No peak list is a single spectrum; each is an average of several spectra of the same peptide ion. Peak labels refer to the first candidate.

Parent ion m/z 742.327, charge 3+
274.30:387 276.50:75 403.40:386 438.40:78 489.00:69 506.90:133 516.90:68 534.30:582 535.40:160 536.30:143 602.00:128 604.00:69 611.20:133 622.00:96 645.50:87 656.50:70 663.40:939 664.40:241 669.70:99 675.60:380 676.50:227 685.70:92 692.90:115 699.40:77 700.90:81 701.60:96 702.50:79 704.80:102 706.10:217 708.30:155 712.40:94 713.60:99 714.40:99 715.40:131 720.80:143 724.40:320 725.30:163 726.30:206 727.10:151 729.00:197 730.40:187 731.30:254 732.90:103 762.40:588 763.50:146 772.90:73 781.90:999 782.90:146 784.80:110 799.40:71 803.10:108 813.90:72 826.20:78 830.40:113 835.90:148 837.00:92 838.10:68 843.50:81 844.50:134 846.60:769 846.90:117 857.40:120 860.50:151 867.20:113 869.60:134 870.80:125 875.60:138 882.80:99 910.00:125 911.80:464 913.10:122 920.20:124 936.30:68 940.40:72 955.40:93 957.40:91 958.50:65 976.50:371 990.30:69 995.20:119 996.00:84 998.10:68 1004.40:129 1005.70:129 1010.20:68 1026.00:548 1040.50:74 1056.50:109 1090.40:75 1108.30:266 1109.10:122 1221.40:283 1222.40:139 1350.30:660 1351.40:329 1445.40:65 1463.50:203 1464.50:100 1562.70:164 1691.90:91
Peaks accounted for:
* 274.30 = y2
* 403.40 = y3
* 534.30 = y4
* 663.40 = y5
* 762.40 = y6
* 875.60 = y7
* 438.40 = y7++
* 1004.40 = y8
* 1040.50 = y17++
* 995.20 = b8
* 1108.30 = b9
* 1221.40 = b10
* 611.20 = b10++
* 1350.30 = b11
* 675.60 = b11++
* 1463.50 = b12
* 1562.70 = b13
* 781.90 = b13++
* 1691.90 = b14
* 846.60 = b14++
* 911.80 = b15++
* 976.50 = b16++
* 1026.00 = b17++
* 857.40 = y7-H2O
* 1090.40 = b9-H2O
* 772.90 = b13-H2O++
* 535.40 = y4 13C
* 664.40 = y5 13C
* 763.50 = y6 13C
* 1222.40 = b10 13C
* 1351.40 = b11 13C
* 1464.50 = b12 13C
Assignment: [Acetyl]-CDM[Oxidation]VDDEELLELVEMEVR
Reliability: 0.99
Modified residues: acetylation on the N-terminus and oxidation on M3; Molecular formula: C91H149N21O37S3; Calculated monoisotopic mass: 2223.9585 Da; Matched intensity: 56%; Bond coverage: 11 of 17; Order not shown by the fragments: D2-E8

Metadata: Sample species: Escherichia coli. The data were collected using CID fragmentation. Fragment masses are of low resolution, good to about 0.5 m/z.